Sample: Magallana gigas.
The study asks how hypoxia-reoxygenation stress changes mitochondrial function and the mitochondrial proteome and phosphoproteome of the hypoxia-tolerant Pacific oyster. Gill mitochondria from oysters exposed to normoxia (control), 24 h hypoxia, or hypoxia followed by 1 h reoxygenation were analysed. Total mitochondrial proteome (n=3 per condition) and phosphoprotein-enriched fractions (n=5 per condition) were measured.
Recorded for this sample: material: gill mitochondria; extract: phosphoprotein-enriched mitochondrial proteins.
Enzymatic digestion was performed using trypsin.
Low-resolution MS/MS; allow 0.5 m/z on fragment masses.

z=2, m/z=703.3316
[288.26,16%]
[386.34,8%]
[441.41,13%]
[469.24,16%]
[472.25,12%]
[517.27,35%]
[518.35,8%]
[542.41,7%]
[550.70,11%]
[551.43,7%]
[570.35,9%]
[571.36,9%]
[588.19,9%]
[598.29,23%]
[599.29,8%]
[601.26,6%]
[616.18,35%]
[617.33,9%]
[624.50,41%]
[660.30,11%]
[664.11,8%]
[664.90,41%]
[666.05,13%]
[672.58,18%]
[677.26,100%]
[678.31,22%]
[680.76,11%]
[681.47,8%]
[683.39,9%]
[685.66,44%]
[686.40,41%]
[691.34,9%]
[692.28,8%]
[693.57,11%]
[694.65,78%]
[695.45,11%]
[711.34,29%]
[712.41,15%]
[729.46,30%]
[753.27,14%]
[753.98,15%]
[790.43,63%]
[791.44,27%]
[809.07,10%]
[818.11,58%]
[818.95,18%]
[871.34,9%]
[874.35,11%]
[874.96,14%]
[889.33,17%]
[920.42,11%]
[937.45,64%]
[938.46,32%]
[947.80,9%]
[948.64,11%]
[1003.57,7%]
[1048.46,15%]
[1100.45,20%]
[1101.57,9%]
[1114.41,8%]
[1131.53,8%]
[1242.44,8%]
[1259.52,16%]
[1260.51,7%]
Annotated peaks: 517.27 (y4); 677.26 (y5); 790.43 (y6); 937.45 (y7); 1100.45 (y8); 550.70 (y8(2+)); 624.50 (y9(2+)); 469.24 (b4); 616.18 (b5); 729.46 (b6); 889.33 (b7); 1003.57 (b8); 1131.53 (b9); 1259.52 (b10); 660.30 (y5-NH3); 920.42 (y7-NH3); 598.29 (b5-H2O); 711.34 (b6-H2O); 871.34 (b7-H2O); 1114.41 (b9-NH3); 1242.44 (b10-NH3); 694.65 (precursor-H2O(2+)); 518.35 (y4 iso1); 599.29 (b5-H2O iso1); 617.33 (b5 iso1); 678.31 (y5 iso1); 712.41 (b6-H2O iso1); 791.44 (y6 iso1); 938.46 (y7 iso1); 1101.57 (y8 iso1); 1260.51 (b10 iso1)
Candidates, best first:
#1 GTFYFLC(cam)NQQK	0.99
Elemental formula: C64H92N16O18S
Theoretical neutral mass: 1404.6496 Da
Share of listed intensity explained: 61%
Bonds covered: 9 of 10
Neutral mass: 1404.649 Da
Residues whose order the peaks leave open: G1-T2